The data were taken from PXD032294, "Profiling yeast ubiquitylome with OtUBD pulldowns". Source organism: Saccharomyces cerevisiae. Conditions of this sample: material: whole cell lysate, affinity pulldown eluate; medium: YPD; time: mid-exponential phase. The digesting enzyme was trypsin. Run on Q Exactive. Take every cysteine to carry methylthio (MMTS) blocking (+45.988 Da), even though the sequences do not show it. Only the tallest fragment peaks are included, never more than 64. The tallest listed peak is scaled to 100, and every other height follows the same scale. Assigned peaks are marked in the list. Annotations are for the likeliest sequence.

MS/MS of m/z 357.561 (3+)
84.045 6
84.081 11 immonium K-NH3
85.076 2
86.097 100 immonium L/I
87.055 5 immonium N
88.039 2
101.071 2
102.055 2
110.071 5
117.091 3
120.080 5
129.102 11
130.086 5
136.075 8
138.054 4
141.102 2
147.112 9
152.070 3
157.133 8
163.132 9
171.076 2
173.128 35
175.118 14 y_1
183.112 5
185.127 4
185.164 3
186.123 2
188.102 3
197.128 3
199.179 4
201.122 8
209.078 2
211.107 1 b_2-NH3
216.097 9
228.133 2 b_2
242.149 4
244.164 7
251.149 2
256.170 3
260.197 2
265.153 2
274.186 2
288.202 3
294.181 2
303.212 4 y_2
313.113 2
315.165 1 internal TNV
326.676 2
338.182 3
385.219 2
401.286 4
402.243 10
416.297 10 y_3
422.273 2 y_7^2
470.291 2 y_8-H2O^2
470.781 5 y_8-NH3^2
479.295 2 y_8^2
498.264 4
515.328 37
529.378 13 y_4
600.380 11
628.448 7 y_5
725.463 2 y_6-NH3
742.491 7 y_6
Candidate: LNTNVILKR
Probability correct: 99%
Mods: none
Explained intensity: 42%
Bonds covered: 8 of 8